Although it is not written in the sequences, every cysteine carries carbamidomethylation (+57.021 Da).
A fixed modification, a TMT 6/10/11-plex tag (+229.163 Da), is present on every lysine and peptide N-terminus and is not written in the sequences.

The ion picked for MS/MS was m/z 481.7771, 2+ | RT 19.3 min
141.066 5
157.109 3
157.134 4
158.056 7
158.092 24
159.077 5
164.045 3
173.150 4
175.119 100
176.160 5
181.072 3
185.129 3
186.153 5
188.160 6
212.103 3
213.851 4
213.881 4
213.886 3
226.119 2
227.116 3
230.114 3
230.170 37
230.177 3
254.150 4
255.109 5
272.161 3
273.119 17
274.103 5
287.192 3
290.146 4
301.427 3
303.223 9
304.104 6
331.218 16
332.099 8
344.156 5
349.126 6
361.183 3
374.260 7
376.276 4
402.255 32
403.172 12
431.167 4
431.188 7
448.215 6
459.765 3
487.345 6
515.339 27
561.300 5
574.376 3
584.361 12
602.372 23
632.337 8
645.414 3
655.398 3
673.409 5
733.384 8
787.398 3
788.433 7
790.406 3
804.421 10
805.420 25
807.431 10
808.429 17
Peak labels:
- y1, 175.12
- y2, 290.15
- y3, 361.18
- y4, 448.22
- y5, 561.30
- y6, 632.34
- b1, 331.22
- b2, 402.26
- b3, 515.34
- b4, 602.37
- b5, 673.41
- b6, 788.43
- y1-H2O, 157.11
- y1-NH3, 158.09
- y2-NH3, 273.12
- y3-NH3, 344.16
- y4-NH3, 431.19
- b4-H2O, 584.36
- b5-H2O, 655.40
- a1, 303.22
- a2, 374.26
- a3, 487.35
- a4, 574.38
- a5, 645.41
- internal SA-H2O, 141.07
- internal AL-CO, 157.13
- internal SA, 159.08
- internal AL, 185.13
- internal ALS-H2O, 254.15
- internal ALS, 272.16
- internal SAD, 274.10
- cleaved tag, 230.17
Candidate: TALSADR (confidence 99%)
Formula: C37[13C]4H72N11[15N]O14; Theoretical neutral mass: 961.5395 Da; Precursor error: +0.1 ppm; Explained intensity: 68%

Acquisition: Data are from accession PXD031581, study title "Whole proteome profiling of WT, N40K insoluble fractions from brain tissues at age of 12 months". The analysed material came from Mus musculus. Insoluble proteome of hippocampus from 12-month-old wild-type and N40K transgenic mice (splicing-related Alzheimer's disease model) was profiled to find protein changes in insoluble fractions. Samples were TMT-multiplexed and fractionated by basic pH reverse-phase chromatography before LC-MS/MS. Experimental condition: run type: fraction series; material: hippocampus; time: 12 months of age; extract: RIPA-insoluble fraction (8 M urea, 2% SDS); tmt mix: wild type and N40K transgenic; fraction: 35. The protease here was trypsin. The mass spectrometer used was Q Exactive HF, with HCD as the fragmentation method.